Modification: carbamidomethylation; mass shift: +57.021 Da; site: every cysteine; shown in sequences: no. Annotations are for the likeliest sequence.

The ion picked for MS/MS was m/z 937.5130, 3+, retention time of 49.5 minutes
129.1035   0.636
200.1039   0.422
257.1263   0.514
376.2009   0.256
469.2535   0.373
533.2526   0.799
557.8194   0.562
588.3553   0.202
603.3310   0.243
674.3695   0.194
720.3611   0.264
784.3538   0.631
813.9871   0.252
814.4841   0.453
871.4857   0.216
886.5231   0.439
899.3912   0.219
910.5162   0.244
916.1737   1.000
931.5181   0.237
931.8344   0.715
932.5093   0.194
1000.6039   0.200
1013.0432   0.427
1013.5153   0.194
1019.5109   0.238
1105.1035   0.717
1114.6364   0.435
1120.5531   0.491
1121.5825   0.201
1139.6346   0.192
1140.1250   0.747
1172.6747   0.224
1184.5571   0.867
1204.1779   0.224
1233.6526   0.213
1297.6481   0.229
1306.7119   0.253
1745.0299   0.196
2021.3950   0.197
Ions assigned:
- 533.2526: y4
- 784.3538: y6
- 899.3912: y7
- 1184.5571: y10
- 1297.6481: y11
- 1140.1250: y21(2+)
- 1204.1779: y22(2+)
- 200.1039: b2
- 257.1263: b3
- 603.3310: b6
- 674.3695: b7
- 886.5231: b9
- 1114.6364: b11
- 557.8194: b11(2+)
- 813.9871: b16(2+)
- 1139.6346: b22(2+)
- 469.2535: y4-64
- 720.3611: y6-64
- 1019.5109: y9-64
- 1120.5531: y10-64
- 1233.6526: y11-64
- 916.1737: parent-64(3+)
- 931.5181: parent-18(3+)
- 931.8344: parent-17(3+)
- 814.4841: b16(2+) isotope
Peptide call: AQGFKAALVIDVTAKLTAIDNHPM(ox)NR
Match probability: 99%
Formula: C123H204N36O37S
Calculated monoisotopic mass: 2809.4909 Da
Precursor error: +9.3 ppm
Protein: Apoptosis facilitator Bcl-2-like protein 14 (BCL2L14, Q9BZR8)
Residues: 267-292
Organism: Homo sapiens

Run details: Species: Homo sapiens. Protease used: trypsin. Peptide fragmentation: HCD.